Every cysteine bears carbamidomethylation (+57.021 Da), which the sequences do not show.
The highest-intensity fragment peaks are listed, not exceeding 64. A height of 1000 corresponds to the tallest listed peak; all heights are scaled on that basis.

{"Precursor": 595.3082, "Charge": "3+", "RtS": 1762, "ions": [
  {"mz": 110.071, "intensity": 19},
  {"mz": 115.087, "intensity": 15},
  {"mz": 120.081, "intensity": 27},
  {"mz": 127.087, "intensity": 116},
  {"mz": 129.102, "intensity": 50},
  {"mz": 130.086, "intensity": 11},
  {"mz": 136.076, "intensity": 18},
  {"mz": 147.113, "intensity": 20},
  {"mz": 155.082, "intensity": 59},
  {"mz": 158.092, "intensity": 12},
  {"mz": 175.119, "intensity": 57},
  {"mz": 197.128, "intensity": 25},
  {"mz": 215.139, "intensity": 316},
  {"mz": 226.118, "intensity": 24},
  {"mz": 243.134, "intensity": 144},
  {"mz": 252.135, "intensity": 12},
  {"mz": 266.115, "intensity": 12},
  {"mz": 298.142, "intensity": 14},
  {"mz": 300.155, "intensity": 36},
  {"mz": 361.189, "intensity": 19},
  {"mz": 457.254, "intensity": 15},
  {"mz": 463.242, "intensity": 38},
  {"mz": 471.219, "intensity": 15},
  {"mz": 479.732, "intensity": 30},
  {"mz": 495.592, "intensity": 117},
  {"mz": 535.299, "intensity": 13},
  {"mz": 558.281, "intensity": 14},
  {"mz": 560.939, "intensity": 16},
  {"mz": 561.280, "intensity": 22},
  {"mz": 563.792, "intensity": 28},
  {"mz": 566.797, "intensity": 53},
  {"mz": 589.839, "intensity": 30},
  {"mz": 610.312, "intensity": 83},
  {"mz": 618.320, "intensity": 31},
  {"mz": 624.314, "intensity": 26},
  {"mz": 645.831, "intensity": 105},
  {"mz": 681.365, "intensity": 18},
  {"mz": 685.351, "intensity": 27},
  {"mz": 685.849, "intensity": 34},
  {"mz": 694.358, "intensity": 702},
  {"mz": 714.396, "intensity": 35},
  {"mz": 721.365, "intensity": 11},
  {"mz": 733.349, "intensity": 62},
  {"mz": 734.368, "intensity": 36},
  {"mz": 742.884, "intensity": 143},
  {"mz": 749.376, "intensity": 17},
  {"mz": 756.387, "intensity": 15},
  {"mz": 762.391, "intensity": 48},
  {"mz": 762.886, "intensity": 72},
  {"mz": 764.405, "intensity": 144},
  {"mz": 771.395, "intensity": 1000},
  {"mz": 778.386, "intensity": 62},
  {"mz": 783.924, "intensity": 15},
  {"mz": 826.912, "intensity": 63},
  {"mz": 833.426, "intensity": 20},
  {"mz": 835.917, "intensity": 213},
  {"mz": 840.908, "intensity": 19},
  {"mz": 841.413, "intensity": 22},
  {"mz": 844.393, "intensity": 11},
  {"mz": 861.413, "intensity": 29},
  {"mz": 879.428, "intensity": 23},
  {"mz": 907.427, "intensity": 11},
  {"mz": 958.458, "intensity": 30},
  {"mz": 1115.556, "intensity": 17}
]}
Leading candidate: LEGPPASPRDGATGFGVR
Est. probability: 0.99
Mass error: +0.8 ppm
Bond coverage: 12 of 17
Precursor neutral mass: 1782.903 Da
Order taken from the database: G11-T13, G14-V17
Fragment annotation: {"120.08": "Imm-F", "127.09": "internal GP-CO", "155.08": "internal GP", "158.09": "y_1-NH3", "175.12": "y_1", "215.14": "a_2", "243.13": "b_2", "252.14": "internal GPP", "300.16": "b_3", "361.19": "internal GFGV", "495.59": "y_15+++", "535.30": "y_5", "558.28": "y_11-NH3++", "566.80": "y_11++", "610.31": "y_12++", "624.31": "internal PASPRD", "645.83": "y_13++", "685.35": "y_14-H2O++", "685.85": "y_14-NH3++", "694.36": "y_14++", "734.37": "y_15-NH3++", "742.88": "y_15++", "749.38": "b_8", "762.39": "y_16-H2O++", "762.89": "y_16-NH3++", "764.41": "y_8", "771.40": "y_16++", "826.91": "y_17-H2O++", "835.92": "y_17++", "879.43": "y_9", "1115.56": "y_11-NH3"}

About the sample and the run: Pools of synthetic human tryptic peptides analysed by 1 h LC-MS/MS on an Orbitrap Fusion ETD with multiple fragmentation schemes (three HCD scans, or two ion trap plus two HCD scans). Experimental condition: run type: standard. Ions fragmented via HCD. The sample consists of synthetic peptides.